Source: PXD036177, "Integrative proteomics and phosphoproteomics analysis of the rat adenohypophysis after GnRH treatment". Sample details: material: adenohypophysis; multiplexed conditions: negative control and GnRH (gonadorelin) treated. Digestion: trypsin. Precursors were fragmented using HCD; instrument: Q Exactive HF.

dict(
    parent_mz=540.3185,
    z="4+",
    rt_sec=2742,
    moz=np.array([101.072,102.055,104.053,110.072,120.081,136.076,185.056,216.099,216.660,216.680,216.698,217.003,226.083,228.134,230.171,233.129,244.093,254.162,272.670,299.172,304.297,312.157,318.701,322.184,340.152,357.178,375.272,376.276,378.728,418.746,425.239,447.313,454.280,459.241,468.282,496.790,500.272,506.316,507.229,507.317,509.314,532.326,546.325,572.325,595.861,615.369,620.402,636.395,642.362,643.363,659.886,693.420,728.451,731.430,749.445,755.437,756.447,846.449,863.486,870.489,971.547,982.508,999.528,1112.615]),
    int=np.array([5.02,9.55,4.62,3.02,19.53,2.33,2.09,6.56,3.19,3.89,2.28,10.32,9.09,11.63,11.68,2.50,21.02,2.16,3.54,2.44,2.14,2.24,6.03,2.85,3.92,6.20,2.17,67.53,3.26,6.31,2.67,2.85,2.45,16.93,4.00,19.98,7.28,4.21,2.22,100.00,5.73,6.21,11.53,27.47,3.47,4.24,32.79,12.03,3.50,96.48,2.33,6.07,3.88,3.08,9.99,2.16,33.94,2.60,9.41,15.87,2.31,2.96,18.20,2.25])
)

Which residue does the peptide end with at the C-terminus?
Lysine (K).

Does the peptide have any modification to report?
Yes: a TMT 6/10/11-plex tag on the N-terminus and a TMT 6/10/11-plex tag on K15.

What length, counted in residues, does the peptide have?
15 residues long.

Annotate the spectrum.
immonium Q 101.072, immonium H 110.072, immonium F 120.081, immonium Y 136.076, whole tag 230.171, y3++ 318.701, y1 376.276, b5++ 418.746, b6++ 468.282, b7++ 496.790, b8++ 546.325, b9++ 595.861, y3 636.395, b10++ 659.886, y4 693.420

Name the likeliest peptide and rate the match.
(tmt)-LLHDQVGVVQFGPYK(tmt) [secure]

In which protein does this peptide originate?
Coatomer subunit alpha (Copa, G3V6T1), residues 945 to 959.

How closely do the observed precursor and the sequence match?
Calculated m/z 540.3161 implies an error of +4.5 ppm.